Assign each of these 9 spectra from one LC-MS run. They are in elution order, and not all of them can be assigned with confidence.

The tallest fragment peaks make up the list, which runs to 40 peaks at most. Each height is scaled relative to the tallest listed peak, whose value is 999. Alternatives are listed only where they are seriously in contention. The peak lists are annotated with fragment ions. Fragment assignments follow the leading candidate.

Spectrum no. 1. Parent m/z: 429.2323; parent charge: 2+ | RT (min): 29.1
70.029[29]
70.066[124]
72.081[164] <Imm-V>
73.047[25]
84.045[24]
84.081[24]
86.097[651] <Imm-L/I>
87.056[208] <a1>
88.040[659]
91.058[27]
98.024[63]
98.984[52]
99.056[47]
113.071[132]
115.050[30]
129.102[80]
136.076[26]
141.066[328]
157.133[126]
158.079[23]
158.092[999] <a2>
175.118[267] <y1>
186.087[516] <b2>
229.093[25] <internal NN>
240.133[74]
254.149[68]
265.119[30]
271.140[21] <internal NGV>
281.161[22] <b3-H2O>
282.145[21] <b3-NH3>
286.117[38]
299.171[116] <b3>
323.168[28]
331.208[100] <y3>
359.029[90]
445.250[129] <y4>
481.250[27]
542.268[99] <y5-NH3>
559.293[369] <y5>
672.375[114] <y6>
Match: NAINNGVR
Match confidence: 99%
Molecular formula: C34H60N14O12 | Calculated monoisotopic mass: 856.4515 Da | Precursor mass error: -1.7 ppm | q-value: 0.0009 | Organism: Homo sapiens

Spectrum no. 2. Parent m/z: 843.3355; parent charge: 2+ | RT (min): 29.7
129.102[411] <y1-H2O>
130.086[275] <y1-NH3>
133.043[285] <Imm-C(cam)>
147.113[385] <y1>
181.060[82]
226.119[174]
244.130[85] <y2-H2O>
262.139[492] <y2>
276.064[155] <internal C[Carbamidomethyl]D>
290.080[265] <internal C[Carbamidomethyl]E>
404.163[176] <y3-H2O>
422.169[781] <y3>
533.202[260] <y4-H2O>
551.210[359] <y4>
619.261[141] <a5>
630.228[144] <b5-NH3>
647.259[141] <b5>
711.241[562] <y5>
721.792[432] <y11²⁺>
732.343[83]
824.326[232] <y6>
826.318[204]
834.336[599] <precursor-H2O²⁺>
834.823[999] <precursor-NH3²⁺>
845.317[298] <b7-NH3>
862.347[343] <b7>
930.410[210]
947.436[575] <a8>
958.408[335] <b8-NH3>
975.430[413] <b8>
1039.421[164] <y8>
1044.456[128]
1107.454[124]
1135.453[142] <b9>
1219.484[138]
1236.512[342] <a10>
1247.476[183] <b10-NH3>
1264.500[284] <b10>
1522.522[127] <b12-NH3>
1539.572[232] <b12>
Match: QDSC[Carbamidomethyl]RSQLC[Carbamidomethyl]EC[Carbamidomethyl]DK
Match confidence: 99%
Molecular formula: C62H104N22O27S3 | Calculated monoisotopic mass: 1684.6603 Da | Precursor mass error: -2.3 ppm | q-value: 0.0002 | Organism: Homo sapiens

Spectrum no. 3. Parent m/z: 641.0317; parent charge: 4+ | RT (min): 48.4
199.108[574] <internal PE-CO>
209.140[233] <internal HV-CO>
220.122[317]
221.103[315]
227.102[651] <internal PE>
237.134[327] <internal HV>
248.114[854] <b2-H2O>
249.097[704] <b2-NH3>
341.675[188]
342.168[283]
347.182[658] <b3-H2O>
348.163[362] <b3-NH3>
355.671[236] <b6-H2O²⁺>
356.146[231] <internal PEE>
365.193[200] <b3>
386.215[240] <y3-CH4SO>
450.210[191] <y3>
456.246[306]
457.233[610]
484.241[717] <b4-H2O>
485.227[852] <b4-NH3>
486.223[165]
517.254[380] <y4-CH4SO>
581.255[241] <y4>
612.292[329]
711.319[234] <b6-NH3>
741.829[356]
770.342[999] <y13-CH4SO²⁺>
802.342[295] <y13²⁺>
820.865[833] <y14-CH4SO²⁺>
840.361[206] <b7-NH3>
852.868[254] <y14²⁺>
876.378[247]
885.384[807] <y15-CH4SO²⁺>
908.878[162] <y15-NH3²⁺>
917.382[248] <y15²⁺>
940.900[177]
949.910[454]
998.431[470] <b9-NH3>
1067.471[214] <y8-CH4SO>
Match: QHVHPEETGGSDRYC[Carbamidomethyl]NLMM[Oxidation]QR
Match confidence: 80%
Close rivals: QHVHPEETGGSDRYC[Carbamidomethyl]NLM[Oxidation]MQR (confidence 10%)
Organism: Homo sapiens

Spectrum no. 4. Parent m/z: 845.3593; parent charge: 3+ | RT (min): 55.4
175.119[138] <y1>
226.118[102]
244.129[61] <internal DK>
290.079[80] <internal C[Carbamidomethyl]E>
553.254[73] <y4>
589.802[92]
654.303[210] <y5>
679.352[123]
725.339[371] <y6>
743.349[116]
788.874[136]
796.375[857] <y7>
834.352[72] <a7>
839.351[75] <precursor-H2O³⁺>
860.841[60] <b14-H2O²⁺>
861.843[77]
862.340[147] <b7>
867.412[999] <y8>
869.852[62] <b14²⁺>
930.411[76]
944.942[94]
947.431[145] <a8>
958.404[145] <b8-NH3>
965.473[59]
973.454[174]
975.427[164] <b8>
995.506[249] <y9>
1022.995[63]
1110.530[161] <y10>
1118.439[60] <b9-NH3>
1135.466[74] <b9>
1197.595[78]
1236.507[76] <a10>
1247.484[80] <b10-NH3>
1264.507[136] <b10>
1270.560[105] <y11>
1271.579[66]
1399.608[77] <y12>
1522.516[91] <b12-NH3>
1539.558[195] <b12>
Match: QDSC[Carbamidomethyl]RSQLC[Carbamidomethyl]EC[Carbamidomethyl]DKAAATC[Carbamidomethyl]FAR
Match confidence: 99%
Molecular formula: C98H160N34O37S4 | Calculated monoisotopic mass: 2533.0566 Da | Precursor mass error: -0.2 ppm | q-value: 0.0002 | Organism: Homo sapiens

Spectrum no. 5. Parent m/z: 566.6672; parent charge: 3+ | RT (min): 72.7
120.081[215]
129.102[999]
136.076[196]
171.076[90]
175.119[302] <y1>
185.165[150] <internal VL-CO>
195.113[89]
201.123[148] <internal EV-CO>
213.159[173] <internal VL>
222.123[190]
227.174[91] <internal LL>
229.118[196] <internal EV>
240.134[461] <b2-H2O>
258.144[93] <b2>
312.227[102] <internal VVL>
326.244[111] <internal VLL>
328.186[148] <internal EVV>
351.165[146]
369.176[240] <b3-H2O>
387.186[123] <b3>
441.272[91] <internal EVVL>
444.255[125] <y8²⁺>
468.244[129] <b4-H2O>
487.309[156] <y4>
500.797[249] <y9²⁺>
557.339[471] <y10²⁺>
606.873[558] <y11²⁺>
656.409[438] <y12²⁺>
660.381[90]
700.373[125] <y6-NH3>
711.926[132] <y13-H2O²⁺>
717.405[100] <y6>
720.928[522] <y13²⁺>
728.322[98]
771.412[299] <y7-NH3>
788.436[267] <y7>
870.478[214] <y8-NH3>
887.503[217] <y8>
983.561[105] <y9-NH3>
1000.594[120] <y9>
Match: EKEVVLLVATEGRVR
Match confidence: 99%
Molecular formula: C74H132N22O23 | Calculated monoisotopic mass: 1696.9836 Da | Precursor mass error: -2.2 ppm | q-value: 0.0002 | Organism: Homo sapiens

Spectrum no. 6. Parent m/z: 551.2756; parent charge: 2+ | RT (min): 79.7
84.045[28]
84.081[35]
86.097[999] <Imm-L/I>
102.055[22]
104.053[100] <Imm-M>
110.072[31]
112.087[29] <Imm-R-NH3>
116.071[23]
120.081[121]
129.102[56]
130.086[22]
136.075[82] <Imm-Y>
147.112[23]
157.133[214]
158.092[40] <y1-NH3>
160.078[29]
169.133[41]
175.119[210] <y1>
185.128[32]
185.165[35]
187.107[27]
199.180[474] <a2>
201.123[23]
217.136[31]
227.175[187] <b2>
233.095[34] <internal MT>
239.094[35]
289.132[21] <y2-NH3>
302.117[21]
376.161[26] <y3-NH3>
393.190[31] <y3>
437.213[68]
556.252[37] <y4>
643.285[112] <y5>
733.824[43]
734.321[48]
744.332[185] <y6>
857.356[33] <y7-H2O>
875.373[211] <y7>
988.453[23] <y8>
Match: LLMTSYSMR
Match confidence: 99%
Molecular formula: C47H80N12O14S2 | Calculated monoisotopic mass: 1100.5358 Da | Precursor mass error: +0.7 ppm | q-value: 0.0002 | Organism: Homo sapiens

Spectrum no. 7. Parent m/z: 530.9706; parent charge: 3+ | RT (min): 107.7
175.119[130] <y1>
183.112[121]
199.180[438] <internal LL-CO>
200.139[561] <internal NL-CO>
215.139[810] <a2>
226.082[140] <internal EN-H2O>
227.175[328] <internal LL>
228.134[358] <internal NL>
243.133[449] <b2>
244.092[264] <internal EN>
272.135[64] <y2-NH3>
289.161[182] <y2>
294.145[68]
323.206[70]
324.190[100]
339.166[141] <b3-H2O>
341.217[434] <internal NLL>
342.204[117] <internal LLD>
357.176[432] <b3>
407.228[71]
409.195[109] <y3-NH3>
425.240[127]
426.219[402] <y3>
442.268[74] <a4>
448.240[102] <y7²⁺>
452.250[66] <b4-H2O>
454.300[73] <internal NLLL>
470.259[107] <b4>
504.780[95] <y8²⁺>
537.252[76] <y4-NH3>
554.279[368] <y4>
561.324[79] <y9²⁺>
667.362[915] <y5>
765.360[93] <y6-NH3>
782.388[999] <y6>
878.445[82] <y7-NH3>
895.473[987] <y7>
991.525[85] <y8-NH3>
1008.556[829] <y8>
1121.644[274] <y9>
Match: LENLLLLDLQHNR
Match confidence: 99%
Molecular formula: C70H119N21O21 | Calculated monoisotopic mass: 1589.8889 Da | Precursor mass error: +0.6 ppm | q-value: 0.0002 | Organism: Homo sapiens

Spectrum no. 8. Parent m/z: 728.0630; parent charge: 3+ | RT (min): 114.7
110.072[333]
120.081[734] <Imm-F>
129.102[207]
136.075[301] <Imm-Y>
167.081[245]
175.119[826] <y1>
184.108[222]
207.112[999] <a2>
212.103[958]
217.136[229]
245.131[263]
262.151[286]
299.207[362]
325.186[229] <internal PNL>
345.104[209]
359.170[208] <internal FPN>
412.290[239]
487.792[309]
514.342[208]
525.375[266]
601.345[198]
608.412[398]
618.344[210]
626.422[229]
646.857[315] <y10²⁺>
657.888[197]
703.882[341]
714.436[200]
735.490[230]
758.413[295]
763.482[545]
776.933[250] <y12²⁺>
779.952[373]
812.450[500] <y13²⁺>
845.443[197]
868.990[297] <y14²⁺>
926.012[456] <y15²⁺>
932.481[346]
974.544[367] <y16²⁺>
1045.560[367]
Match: SFPNLAFIRLNYNKLTDR
Match confidence: 90%
Molecular formula: C100H156N28O27 | Calculated monoisotopic mass: 2181.1695 Da | Precursor mass error: -1.1 ppm | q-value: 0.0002 | Organism: Homo sapiens

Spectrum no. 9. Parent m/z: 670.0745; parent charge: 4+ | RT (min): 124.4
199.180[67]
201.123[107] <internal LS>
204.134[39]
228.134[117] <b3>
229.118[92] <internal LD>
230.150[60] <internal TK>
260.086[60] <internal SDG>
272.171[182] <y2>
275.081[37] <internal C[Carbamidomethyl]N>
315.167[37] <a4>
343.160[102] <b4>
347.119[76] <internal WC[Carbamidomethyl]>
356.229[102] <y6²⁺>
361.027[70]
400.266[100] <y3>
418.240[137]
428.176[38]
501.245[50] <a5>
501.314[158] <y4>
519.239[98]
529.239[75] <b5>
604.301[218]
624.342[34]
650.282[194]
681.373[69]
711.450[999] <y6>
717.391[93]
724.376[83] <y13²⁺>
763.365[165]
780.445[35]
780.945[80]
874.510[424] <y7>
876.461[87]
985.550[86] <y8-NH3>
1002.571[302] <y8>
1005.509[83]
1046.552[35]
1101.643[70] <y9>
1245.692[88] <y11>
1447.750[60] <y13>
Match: GGLDWC[Carbamidomethyl]NAGWLSDGSVQYPITKPR
Match confidence: 99%
Molecular formula: C119H177N33O36S | Calculated monoisotopic mass: 2676.2755 Da | Precursor mass error: -2.5 ppm | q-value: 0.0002 | Organism: Homo sapiens

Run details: Organism(s): Homo sapiens. Human articular cartilage from osteoarthritis patients with or without type 2 diabetes was profiled to find protein (and lipid) differences linked to the metabolic osteoarthritis/diabetes phenotype. The proteomic part uses label-free shotgun LC-MS/MS of cartilage digests. Cartilage proteins digested with trypsin; peptides trapped and separated on a PepMap C18 nano column (180 min acetonitrile gradient), Q Exactive positive mode DDA top-10; label-free quantification in Proteome Discoverer 2.2. Sample details: material: cartilage tissue; clinical group: osteoarthritis; extract: tryptic peptide digest. The protein sample was treated with trypsin for digestion. Spectra from Q Exactive, fragmentation method HCD.